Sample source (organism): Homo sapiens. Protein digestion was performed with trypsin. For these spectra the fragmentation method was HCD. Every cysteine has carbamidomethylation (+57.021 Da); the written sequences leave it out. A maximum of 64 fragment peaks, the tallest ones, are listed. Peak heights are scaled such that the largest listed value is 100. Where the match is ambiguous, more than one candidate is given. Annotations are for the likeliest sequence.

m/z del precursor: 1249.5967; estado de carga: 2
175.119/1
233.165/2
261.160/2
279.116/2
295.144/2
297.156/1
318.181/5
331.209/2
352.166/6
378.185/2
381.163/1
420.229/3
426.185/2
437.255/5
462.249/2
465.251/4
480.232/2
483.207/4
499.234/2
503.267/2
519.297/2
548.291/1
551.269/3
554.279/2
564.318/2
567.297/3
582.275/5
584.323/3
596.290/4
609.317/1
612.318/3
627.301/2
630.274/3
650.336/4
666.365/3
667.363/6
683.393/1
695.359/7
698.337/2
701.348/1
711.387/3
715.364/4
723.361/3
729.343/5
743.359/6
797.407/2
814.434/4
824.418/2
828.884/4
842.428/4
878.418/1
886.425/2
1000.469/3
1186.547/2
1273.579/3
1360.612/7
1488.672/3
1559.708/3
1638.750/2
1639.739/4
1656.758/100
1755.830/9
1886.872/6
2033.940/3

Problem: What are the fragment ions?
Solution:
175.12: y(1)
331.21: y(3)
462.25: y(4)
609.32: y(5)
723.36: y(6)
886.43: y(7)
1000.47: y(8)
1186.55: y(9)
1273.58: y(10)
1360.61: y(11)
1488.67: y(12)
1559.71: y(13)
1656.76: y(14)
828.88: y(14)++
1755.83: y(15)
878.42: y(15)++
1886.87: y(16)
2033.94: y(17)
261.16: b(2)
318.18: b(3)
465.25: b(4)
612.32: b(5)
743.36: b(6)
842.43: b(7)
1638.75: y(14)-H2O
1639.74: y(14)-NH3
824.42: b(7)-H2O
233.17: a(2)
437.26: a(4)
584.32: a(5)
715.36: a(6)
814.43: a(7)
279.12: internal FM
295.14: internal FF
297.16: internal PAQ
352.17: internal GFF
378.19: internal FMV
426.19: internal FFM
483.21: internal GFFM

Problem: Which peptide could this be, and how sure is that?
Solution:
#1 FLGFFMVPAQSSWNYNFMGVR	99%

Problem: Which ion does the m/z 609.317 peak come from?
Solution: The peak at m/z 609.317 comes from y(5), that is, the last 5 residues (FMGVR), charge 1+.

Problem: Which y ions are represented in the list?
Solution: y1, y3, y4, y5, y6, y7, y8, y9, y10, y11, y12, y13, y14, y15, y16 and y17.